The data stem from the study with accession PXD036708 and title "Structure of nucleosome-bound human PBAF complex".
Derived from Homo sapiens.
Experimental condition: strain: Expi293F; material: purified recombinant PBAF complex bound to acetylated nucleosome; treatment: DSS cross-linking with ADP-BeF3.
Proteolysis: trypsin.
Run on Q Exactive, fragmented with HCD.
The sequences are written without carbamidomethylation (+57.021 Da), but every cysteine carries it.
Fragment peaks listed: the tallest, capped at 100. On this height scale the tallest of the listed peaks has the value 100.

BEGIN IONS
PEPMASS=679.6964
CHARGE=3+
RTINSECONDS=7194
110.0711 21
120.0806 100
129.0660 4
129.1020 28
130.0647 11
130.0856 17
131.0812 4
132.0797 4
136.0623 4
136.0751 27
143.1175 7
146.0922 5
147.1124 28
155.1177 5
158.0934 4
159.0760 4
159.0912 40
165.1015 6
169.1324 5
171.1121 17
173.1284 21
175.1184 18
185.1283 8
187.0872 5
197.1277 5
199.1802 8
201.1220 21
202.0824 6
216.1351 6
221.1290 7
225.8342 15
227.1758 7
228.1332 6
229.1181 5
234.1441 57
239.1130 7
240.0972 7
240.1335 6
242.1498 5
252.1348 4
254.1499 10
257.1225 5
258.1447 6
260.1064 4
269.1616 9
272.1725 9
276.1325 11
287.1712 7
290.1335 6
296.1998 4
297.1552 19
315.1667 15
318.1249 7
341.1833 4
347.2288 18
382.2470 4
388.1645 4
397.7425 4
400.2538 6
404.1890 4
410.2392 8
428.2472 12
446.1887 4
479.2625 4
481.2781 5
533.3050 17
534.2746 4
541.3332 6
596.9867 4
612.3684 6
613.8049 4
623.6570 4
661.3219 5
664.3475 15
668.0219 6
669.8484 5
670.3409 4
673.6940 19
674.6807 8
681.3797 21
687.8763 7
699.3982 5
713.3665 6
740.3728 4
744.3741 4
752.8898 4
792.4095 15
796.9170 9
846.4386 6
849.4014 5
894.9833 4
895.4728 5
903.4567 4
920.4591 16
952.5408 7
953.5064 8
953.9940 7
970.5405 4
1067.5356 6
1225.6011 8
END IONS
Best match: IGGSILASLGTFQQMWISK
Match confidence: 99%
Next best: none found
Modified residues: none
Calculated mass: 2036.0765 Da
Precursor error: -4.5 ppm
Intensity explained: 71%
Backbone bonds with an ion: 16 of 18
Precursor neutral mass: 2036.067 Da
Order not shown by the fragments: I1-G2, G10-T11
Interpreted peaks:
147.1124,y1
234.1441,y2
347.2288,y3
533.3050,y4
664.3475,y5
792.4095,y6
920.4591,y7
1067.5356,y8
534.2746,y8^2+
1225.6011,y10
669.8484,y11^2+
713.3665,y12^2+
171.1121,b2
228.1332,b3
315.1667,b4
428.2472,b5
541.3332,b6
612.3684,b7
699.3982,b8
970.5405,b11
129.1020,y1-H2O
130.0856,y1-NH3
216.1351,y2-H2O
903.4567,y7-NH3
661.3219,y11-NH3^2+
740.3728,y13-NH3^2+
796.9170,y14-NH3^2+
953.5064,y18-H2O^2+
953.9940,y18-NH3^2+
297.1552,b4-H2O
410.2392,b5-H2O
681.3797,b8-H2O
952.5408,b11-H2O
143.1175,a2
287.1712,a4
400.2538,a5
673.6940,p-H2O^3+
131.0812,internal-AS-CO
159.0760,internal-AS
173.1284,internal-SI-CO
185.1283,internal-LA
199.1802,internal-IL-CO
201.1220,internal-SI
202.0824,internal-GGS
227.1758,internal-IL
240.1335,internal-GSI-H2O
257.1225,internal-QQ
258.1447,internal-GSI
260.1064,internal-QM
276.1325,internal-FQ
290.1335,internal-MW-CO
318.1249,internal-MW
388.1645,internal-QQM
404.1890,internal-FQQ
120.0806,immonium F
159.0912,immonium W